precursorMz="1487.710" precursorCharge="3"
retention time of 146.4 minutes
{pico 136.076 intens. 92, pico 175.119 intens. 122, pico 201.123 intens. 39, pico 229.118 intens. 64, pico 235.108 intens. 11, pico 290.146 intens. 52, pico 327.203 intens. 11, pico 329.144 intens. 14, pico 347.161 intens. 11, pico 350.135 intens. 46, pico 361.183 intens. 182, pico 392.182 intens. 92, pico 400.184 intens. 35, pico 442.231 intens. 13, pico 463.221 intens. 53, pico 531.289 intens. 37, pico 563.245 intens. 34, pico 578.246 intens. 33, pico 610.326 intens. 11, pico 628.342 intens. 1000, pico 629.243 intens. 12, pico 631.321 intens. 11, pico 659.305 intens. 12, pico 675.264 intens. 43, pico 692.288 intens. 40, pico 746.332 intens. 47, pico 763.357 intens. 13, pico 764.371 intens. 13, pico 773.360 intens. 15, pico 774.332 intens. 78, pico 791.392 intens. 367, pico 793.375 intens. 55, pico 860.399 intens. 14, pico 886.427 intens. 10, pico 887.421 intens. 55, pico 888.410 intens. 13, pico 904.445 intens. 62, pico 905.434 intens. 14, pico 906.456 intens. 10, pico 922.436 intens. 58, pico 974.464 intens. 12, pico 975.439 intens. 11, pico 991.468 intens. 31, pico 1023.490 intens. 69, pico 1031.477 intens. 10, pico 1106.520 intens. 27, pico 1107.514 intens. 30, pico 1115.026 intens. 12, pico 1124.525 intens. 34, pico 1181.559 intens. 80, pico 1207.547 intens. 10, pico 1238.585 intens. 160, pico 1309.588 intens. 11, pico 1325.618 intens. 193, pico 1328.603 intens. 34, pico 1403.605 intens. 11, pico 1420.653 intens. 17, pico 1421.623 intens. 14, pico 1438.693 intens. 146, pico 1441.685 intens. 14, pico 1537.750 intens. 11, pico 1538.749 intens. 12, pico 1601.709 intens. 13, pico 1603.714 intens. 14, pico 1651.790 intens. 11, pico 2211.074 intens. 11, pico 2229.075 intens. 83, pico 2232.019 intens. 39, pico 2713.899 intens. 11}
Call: GIHETTFNSIMKC[Carbamidomethyl]DVDIRKDLYAN[Deamidated]TVLSGGTTMYPGIADR (confidence 0.35); GIHETTFN[Deamidated]SIMKC[Carbamidomethyl]DVDIRKDLYANTVLSGGTTMYPGIADR (confidence 0.30); GIHETTFNSIMKC[Carbamidomethyl]DVDIRKDLYANTVLSGGTTMYPGIADR isolated at M+1 (confidence 0.25)
Precursor neutral mass: 4460.108 Da
Explained peaks under the best match:
y6: 628.34
y7: 791.39
y13: 1325.62
y3: 361.18
y12: 1238.59
y14: 1438.69
y1: 175.12
internal DLY: 392.18
Imm-Y: 136.08
b19-NH3: 2229.08
y11: 1181.56
y9: 1023.49
internal DI: 229.12
y8-H2O: 904.45
y8: 922.44
internal DLYA: 463.22
y2: 290.15
internal YAN[Deamidated]: 350.14
internal SI: 201.12
y5: 531.29
y10: 1124.53
y10-NH3: 1107.51
y10-H2O: 1106.52
y8-NH3: 905.43
y15 isotope: 1538.75
b19-NH3++: 1115.03
y6-H2O: 610.33
y15: 1537.75
internal YA: 235.11

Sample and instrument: This sample is of Homo sapiens origin. The sample: material: prostate tissue, FFPE radical prostatectomy; method: Super-SILAC spike-in standard, Q Exactive; extract: whole cell protein extract, FASP digest, SAX fractionation. Tandem mass spectra were obtained by HCD.